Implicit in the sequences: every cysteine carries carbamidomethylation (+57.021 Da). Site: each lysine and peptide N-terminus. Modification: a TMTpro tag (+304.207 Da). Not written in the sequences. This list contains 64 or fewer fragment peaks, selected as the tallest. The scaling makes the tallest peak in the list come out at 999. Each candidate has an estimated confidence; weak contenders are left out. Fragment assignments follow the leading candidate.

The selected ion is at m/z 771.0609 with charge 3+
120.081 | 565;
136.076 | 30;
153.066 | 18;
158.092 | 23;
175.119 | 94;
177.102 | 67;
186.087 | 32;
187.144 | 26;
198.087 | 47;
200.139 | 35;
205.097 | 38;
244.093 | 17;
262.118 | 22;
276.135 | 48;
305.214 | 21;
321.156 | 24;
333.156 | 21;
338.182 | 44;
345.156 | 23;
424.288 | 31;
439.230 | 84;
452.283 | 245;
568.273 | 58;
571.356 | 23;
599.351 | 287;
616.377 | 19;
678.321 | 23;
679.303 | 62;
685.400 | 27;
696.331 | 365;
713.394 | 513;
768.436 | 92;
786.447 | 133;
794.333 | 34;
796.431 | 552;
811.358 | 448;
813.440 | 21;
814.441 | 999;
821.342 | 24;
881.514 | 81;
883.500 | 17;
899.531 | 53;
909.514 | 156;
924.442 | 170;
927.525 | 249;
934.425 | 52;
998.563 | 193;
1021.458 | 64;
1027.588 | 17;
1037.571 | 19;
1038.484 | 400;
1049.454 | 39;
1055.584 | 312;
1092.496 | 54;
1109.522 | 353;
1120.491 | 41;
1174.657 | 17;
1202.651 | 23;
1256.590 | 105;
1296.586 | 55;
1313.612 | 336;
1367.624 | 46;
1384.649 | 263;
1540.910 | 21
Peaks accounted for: 175.119 = y1; 338.182 = y2; 439.230 = y3; 568.273 = y4; 696.331 = y5; 811.358 = y6; 924.442 = y7; 1038.484 = y8; 1109.522 = y9; 1256.590 = y10; 1313.612 = y11; 1384.649 = y12; 452.283 = b1; 599.351 = b2; 713.394 = b3; 814.441 = b4; 927.525 = b5; 998.563 = b6; 1055.584 = b7; 1202.651 = b8; 158.092 = y1-NH3; 321.156 = y2-NH3; 678.321 = y5-H2O; 679.303 = y5-NH3; 794.333 = y6-NH3; 1021.458 = y8-NH3; 1092.496 = y9-NH3; 1296.586 = y11-NH3; 1367.624 = y12-NH3; 796.431 = b4-H2O; 909.514 = b5-H2O; 1037.571 = b7-H2O; 424.288 = a1; 571.356 = a2; 685.400 = a3; 786.447 = a4; 899.531 = a5; 1027.588 = a7; 1174.657 = a8; 177.102 = int. GF-CO; 186.087 = int. AN; 205.097 = int. GF; 244.093 = int. DQ; 262.118 = int. FN; 276.135 = int. AGF; 333.156 = int. FAN; 120.081 = immonium F; 136.076 = immonium Y; 305.214 = tag ion
Interpretation: FFNTLAGFANIDQETYR
Confidence in the match: 99%
PTMs: only the fixed ones
Matched intensity: 93%
Backbone bonds with an ion: 16 of 16
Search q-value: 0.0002
Protein match: Protein-tyrosine kinase 2-beta (Ptk2b, P70600)
Residues: 250-266
Protein's organism: Rattus norvegicus
Neutral mass: 2310.161 Da

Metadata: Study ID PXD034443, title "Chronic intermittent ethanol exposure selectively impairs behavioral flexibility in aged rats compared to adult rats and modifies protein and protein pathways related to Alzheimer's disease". The sample material stems from Rattus norvegicus. Recorded for this sample: material: hippocampus; time: young adult (8 weeks old at start); tmt mix: ethanol gavage and water gavage rats; fraction: 17. The protease used was trypsin. The instrument used was Q Exactive HF.